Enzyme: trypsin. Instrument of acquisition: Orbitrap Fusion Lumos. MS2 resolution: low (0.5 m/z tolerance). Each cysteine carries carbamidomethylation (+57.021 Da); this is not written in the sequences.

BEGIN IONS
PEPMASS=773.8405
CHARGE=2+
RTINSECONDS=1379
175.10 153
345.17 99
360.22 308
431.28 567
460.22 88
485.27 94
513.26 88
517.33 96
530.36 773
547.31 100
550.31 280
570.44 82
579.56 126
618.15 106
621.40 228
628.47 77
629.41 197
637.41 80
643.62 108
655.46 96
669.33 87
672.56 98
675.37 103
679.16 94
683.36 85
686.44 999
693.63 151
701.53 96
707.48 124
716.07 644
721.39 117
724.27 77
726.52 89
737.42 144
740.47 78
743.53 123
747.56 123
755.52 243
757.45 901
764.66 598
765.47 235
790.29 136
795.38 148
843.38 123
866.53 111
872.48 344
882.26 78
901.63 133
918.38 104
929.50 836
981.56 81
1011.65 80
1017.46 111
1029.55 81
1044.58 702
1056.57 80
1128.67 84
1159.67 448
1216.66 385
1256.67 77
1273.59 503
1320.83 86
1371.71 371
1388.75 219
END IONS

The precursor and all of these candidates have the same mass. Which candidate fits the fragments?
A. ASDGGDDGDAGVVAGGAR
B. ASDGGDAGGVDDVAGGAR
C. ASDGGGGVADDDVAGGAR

(A)
Totals of matched b and y ions: 20 for A, 11 for B and 11 for C.

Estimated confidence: high, 99%
Labelled peaks:
m/z 686.44: y8
m/z 757.45: y9
m/z 929.50: y11
m/z 530.36: y6
m/z 1044.58: y12
m/z 764.66: parent-H2O++
m/z 431.28: y5
m/z 1273.59: y15
m/z 1159.67: y13
m/z 1216.66: y14
m/z 872.48: y10
m/z 360.22: y4
m/z 1388.75: y16
m/z 629.41: y7
m/z 175.10: y1
m/z 790.29: b9
m/z 843.38: b10-H2O
m/z 1017.46: b12
m/z 618.15: b7
m/z 918.38: b11
m/z 675.37: b8
m/z 485.27: b6-H2O
m/z 669.33: y8-NH3
m/z 637.41: y15++
m/z 740.47: y9-NH3
m/z 1256.67: y15-NH3
m/z 628.47: y15-H2O++